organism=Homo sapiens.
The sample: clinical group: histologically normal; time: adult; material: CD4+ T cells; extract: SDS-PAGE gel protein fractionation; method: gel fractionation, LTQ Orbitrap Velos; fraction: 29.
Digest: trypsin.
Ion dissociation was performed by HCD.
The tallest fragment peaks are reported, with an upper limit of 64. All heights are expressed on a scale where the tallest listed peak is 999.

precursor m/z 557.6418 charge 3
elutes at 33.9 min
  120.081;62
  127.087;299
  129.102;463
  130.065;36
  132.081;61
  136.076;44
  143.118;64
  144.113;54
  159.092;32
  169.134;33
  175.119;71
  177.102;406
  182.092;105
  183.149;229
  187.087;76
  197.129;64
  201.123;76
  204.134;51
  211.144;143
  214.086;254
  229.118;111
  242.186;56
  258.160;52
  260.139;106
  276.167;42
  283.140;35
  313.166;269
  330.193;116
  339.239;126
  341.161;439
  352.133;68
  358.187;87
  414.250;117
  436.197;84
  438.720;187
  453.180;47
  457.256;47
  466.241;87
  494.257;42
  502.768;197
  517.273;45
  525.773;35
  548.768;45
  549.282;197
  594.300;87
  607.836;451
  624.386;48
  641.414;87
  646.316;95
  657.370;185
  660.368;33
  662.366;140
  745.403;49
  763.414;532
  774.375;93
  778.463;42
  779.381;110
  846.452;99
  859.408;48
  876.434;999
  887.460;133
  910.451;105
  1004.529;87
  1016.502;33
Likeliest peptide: [+43.0058]-KWVPIKPGQQGFSR
Certainty: near certain
Mods: carbamylation on the N-terminus | Theoretical neutral mass: 1669.9053 Da | Bonds covered: 8 of 13 | Protein's organism: Homo sapiens | Neutral mass: 1669.904 Da | Residues whose order the peaks leave open: K1-W2, P4-I5, G8-Q9, G11-S13
Ion assignments:
y8 876.434
y11^2+ 607.836
b2-17 341.161
y9^2+ 502.768
y8^2+ 438.720
y12^2+ 657.370
int PIK 339.239
a2 330.193
y7 779.381
y4 466.241
y5 594.300
b2 358.187
y9 1004.529
y1 175.119
imm(F) 120.081
a1 144.113
y8-17 859.408
b3 457.256
y9-17^2+ 494.257
b6-17 778.463
int PGQ 283.140
imm(W) 159.092